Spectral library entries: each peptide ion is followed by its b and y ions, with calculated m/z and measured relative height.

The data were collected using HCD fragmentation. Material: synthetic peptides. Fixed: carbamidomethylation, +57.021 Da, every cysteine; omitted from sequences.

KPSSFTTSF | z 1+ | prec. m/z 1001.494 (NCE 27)
226.155 390 b(2)
313.187 226 b(3)
547.287 766 b(5)
648.335 828 b(6)
749.383 999 b(7)
836.415 785 b(8)
873.399 809 y(8)

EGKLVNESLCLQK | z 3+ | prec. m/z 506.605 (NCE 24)
147.113 218 y(1)
274.647 72 y(4)++
275.171 99 y(2)
331.189 142 y(5)++
374.705 104 y(6)++
385.706 13 b(7)++
388.255 176 y(3)
428.250 12 b(4)
429.222 12 b(8)++
496.247 56 y(8)++
527.319 62 b(5)
548.286 999 y(4)
641.362 42 b(6)
661.370 805 y(5)
666.371 16 y(11)++
694.882 48 y(12)++
748.402 684 y(6)
770.404 40 b(7)
857.436 54 b(8)
877.445 170 y(7)
970.520 11 b(9)
991.488 32 y(8)

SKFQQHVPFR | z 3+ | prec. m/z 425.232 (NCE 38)
175.119 348 y(1)
210.124 30 y(3)++
216.134 82 b(2)
246.134 11 b(4)++
322.187 73 y(2)
328.187 36 y(5)++
363.203 26 b(3)
378.693 15 b(6)++
392.217 2 y(6)++
419.240 999 y(3)
491.261 20 b(4)
518.309 258 y(4)
529.780 19 y(8)++
593.828 2 y(9)++
619.320 20 b(5)
655.367 198 y(5)
756.379 51 b(6)
783.426 126 y(6)
911.485 20 y(7)
1058.553 5 y(8)

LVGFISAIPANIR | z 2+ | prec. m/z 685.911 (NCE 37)
175.119 146 y(1)
213.160 362 b(2)
270.181 374 b(3)
288.203 29 y(2)
342.214 4 y(6)++
402.246 23 y(3)
417.250 70 b(4)
473.283 19 y(4)
570.336 728 y(5)
683.420 213 y(6)
688.403 7 b(7)
754.457 253 y(7)
841.489 999 y(8)
954.573 434 y(9)
1101.641 53 y(10)
1158.663 346 y(11)
1257.731 10 y(12)

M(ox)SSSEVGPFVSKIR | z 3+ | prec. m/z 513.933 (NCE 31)
175.119 174 y(1)
235.075 354 b(2)
252.169 53 y(4)++
288.203 82 y(2)
301.703 102 y(5)++
322.107 40 b(3)
375.237 27 y(6)++
416.298 118 y(3)
423.763 461 y(7)++
452.274 999 y(8)++
501.808 445 y(9)++
503.330 679 y(4)
538.181 67 b(5)
566.330 162 y(10)++
602.398 477 y(5)
609.846 255 y(11)++
653.362 242 y(12)++
694.271 80 b(7)
696.878 219 y(13)++
749.467 268 y(6)
846.520 346 y(7)
903.541 558 y(8)
1002.609 138 y(9)
1131.652 17 y(10)

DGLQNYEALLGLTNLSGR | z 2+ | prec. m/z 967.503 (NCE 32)
173.056 21 b(2)
175.119 47 y(1)
232.140 85 y(2)
286.140 148 b(3)
319.172 139 y(3)
414.198 66 b(4)
432.257 66 y(4)
528.241 50 b(5)
546.299 114 y(5)
647.347 271 y(6)
691.305 90 b(6)
760.431 141 y(7)
817.453 999 y(8)
820.347 26 b(7)
891.384 60 b(8)
930.537 581 y(9)
1004.468 45 b(9)
1043.621 358 y(10)
1114.658 439 y(11)
1117.552 13 b(10)
1174.574 11 b(11)
1243.700 491 y(12)
1287.658 8 b(12)
1406.764 232 y(13)
1520.807 229 y(14)
1648.865 21 y(15)

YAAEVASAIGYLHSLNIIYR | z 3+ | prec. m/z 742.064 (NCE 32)
175.119 172 y(1)
235.108 999 b(2)
306.145 357 b(3)
338.182 62 y(2)
435.187 211 b(4)
451.266 120 y(3)
508.288 148 y(8)++
646.362 111 y(10)++
674.872 229 y(11)++
731.414 238 y(12)++
766.933 113 y(13)++
791.477 87 y(6)
810.449 391 y(14)++
845.967 559 y(15)++
878.509 472 y(7)
895.502 305 y(16)++
933.468 74 b(10)
960.023 165 y(17)++
995.541 248 y(18)++
1015.568 599 y(8)
1031.060 79 y(19)++
1128.652 234 y(9)
1291.716 134 y(10)
1348.737 485 y(11)
1461.821 112 y(12)

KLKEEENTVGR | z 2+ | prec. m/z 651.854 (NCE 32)
175.119 94 y(1)
242.186 106 b(2)
531.265 856 y(9)++
546.299 173 y(5)
587.807 241 y(10)++
675.342 296 y(6)
804.385 469 y(7)
933.427 999 y(8)
1061.522 717 y(9)
1174.606 284 y(10)

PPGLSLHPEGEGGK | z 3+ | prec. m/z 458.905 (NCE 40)
131.081 10 y(3)++
147.113 222 y(1)
195.113 39 b(2)
204.134 144 y(2)
252.134 51 b(3)
261.156 421 y(3)
337.161 119 y(7)++
351.700 27 b(7)++
365.218 92 b(4)
390.198 79 y(4)
400.227 9 b(8)++
405.691 102 y(8)++
447.220 474 y(5)
452.250 146 b(5)
462.233 9 y(9)++
464.748 13 b(9)++
493.259 27 b(10)++
505.749 58 y(10)++
557.780 21 b(11)++
562.291 43 y(11)++
565.334 112 b(6)
576.262 318 y(6)
590.801 100 y(12)++
639.328 53 y(13)++
673.315 999 y(7)
702.393 91 b(7)
810.374 101 y(8)
923.458 33 y(9)
1010.490 68 y(10)
1123.574 14 y(11)
1180.596 28 y(12)